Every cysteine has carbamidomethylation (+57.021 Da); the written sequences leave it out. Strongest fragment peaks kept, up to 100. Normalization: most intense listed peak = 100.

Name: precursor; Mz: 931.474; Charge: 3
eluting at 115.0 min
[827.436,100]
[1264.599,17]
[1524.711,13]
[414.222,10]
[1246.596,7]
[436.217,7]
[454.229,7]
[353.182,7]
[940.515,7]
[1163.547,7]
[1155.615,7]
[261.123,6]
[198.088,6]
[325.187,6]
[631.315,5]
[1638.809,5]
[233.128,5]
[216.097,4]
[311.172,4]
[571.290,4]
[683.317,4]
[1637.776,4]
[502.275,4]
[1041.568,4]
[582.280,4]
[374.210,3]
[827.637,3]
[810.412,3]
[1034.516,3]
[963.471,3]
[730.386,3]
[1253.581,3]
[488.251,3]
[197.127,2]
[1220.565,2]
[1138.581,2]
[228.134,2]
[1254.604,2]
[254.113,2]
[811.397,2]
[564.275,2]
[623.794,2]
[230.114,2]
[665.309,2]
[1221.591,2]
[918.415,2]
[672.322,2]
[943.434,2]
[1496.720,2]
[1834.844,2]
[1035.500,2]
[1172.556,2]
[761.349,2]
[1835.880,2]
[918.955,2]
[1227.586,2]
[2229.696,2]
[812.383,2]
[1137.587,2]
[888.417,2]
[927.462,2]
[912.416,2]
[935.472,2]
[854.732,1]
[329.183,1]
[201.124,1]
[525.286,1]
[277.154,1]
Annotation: 374.210 is y3+ | 502.275 is y4+ | 631.315 is y5+ | 730.386 is y6+ | 827.436 is y7+ | 414.222 is y7++ | 940.515 is y8+ | 1041.568 is y9+ | 1155.615 is y10+ | 254.113 is b3+ | 353.182 is b4+ | 454.229 is b5+ | 582.280 is b6+ | 963.471 is b9+ | 1034.516 is b10+ | 1163.547 is b11+ | 1264.599 is b12+ | 1524.711 is b14+ | 1637.776 is b15+ | 810.412 is y7-NH3+ | 1137.587 is y10-H2O+ | 1138.581 is y10-NH3+ | 436.217 is b5-H2O+ | 564.275 is b6-H2O+ | 1246.596 is b12-H2O+ | 623.794 is b12-H2O++ | 672.322 is b13-H2O++ | 1834.844 is b17-H2O+ | 1835.880 is b17-NH3+ | 325.187 is a4+ | 935.472 is a9+ | 1496.720 is a14+ | 197.127 is internal PV | 198.088 is internal NT-H2O | 201.124 is internal VT | 216.097 is internal NT | 228.134 is internal IN | 230.114 is internal TQ | 233.128 is internal PY-CO | 261.123 is internal PY | 277.154 is internal YI | 311.172 is internal VTQ-H2O | 329.183 is internal VTQ | 488.251 is internal PYIN | 683.317 is internal PFHAET
First choice: VN[Ammonia-loss]GVTQPFHAETPYINTIPVEQQAR (confidence 70%)
Neutral mass: 2791.400 Da

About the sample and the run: The sample originates from Cupriavidus metallidurans CH34. Cupriavidus metallidurans CH34 and its plasmid-free derivative AE104 were challenged with a toxic metal mix or starved of metals with EDTA and compared with untreated controls. Label-free bottom-up proteomics measured the proteome changes after 3 hours (1.5 cell duplications), in soluble and membrane fractions. Digestion of the proteins employed trypsin. Fragmentation was carried out by HCD, with Orbitrap Exploris 480 as the instrument.